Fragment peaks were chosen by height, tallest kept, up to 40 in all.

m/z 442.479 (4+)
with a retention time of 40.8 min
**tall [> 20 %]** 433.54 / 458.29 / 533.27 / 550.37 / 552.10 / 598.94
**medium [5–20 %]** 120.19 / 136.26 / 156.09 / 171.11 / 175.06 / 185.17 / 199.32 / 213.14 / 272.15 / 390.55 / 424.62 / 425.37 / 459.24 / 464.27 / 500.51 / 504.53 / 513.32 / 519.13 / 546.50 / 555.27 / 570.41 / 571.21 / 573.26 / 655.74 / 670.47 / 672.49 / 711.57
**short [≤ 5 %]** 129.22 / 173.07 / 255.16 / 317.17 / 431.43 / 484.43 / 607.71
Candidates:
1. LGPREDVVRDGDWPR (99%)
Mods: none
Formula: C76H119N25O24
Calculated mass: 1765.8860 Da
Matched intensity: 68%
Backbone bonds with an ion: 10 of 14
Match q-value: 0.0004
Protein's organism: Methylorubrum extorquens
Measured neutral mass: 1765.887 Da
Residues the ladder does not order: P3-R4, R9-G11
Fragment matches: 171.11 b2+ | 175.06 y1+ | 255.16 y2-NH3+ | 272.15 y2+ | 433.54 b8++ | 458.29 y3+ | 459.24 y3+ M+1 | 533.27 y13+++ | 550.37 y9++ | 552.10 y14+++ | 555.27 y4-H2O+ | 573.26 y4+ | 598.94 y10-H2O++ | 607.71 y10++ | 672.49 y11++

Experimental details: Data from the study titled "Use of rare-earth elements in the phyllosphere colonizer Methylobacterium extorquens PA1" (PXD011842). Organism: Methylorubrum extorquens PA1. Protein cleavage by trypsin. Fragment spectra were generated by HCD and measured on Orbitrap Fusion. The fragment scans are low resolution (about ±0.5 m/z).